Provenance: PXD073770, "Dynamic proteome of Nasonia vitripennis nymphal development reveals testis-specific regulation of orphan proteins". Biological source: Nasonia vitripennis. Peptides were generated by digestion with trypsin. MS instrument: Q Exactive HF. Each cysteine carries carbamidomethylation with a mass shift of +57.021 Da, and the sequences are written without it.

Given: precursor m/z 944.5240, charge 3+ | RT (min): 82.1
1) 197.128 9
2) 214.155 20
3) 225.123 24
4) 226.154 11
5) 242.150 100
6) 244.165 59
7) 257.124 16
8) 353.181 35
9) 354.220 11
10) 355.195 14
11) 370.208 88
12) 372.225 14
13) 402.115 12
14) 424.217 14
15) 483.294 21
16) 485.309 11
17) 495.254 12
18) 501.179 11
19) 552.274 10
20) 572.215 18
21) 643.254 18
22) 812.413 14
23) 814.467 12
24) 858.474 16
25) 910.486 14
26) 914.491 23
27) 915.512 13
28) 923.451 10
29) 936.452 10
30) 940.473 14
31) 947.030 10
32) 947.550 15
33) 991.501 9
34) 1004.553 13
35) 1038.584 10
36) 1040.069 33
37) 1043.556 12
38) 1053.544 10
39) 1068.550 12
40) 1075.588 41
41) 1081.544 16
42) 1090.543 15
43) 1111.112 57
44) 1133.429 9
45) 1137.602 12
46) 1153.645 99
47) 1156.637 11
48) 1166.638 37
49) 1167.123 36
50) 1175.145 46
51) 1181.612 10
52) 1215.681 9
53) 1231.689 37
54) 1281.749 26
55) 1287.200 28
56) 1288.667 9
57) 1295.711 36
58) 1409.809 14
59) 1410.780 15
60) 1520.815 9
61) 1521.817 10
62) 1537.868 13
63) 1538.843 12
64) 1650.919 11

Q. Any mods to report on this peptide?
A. The answer is no.

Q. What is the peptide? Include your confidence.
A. LQQLQAAADELLQQKPELSEIIQPK, probability 99%

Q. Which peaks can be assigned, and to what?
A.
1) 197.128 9 none
2) 214.155 20 a(2)
3) 225.123 24 b(2)-NH3
4) 226.154 11 y(2)-H2O
5) 242.150 100 b(2)
6) 244.165 59 y(2)
7) 257.124 16 int. QQ
8) 353.181 35 b(3)-NH3
9) 354.220 11 none
10) 355.195 14 y(3)-NH3
11) 370.208 88 b(3)
12) 372.225 14 y(3)
13) 402.115 12 none
14) 424.217 14 none
15) 483.294 21 b(4)
16) 485.309 11 y(4)
17) 495.254 12 none
18) 501.179 11 none
19) 552.274 10 none
20) 572.215 18 none
21) 643.254 18 none
22) 812.413 14 none
23) 814.467 12 y(7)
24) 858.474 16 none
25) 910.486 14 none
26) 914.491 23 none
27) 915.512 13 none
28) 923.451 10 none
29) 936.452 10 none
30) 940.473 14 none
31) 947.030 10 y(16)++
32) 947.550 15 none
33) 991.501 9 none
34) 1004.553 13 y(17)++
35) 1038.584 10 y(9)-H2O
36) 1040.069 33 y(18)++
37) 1043.556 12 none
38) 1053.544 10 none
39) 1068.550 12 b(10)
40) 1075.588 41 y(19)++
41) 1081.544 16 none
42) 1090.543 15 none
43) 1111.112 57 y(20)++
44) 1133.429 9 none
45) 1137.602 12 none
46) 1153.645 99 y(10)
47) 1156.637 11 none
48) 1166.638 37 y(21)-NH3++
49) 1167.123 36 none
50) 1175.145 46 y(21)++
51) 1181.612 10 b(11)
52) 1215.681 9 none
53) 1231.689 37 y(22)++
54) 1281.749 26 y(11)
55) 1287.200 28 y(23)-NH3++
56) 1288.667 9 none
57) 1295.711 36 y(23)++
58) 1409.809 14 y(12)
59) 1410.780 15 none
60) 1520.815 9 y(13)-NH3
61) 1521.817 10 y(13)-NH3 isotope
62) 1537.868 13 y(13)
63) 1538.843 12 none
64) 1650.919 11 y(14)

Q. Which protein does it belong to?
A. Spectrin beta chain (A0A7M7QIP2), residues 1328 to 1352; number of other genes with the same peptide: 8.

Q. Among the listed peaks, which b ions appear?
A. b2, b3, b4, b10 and b11.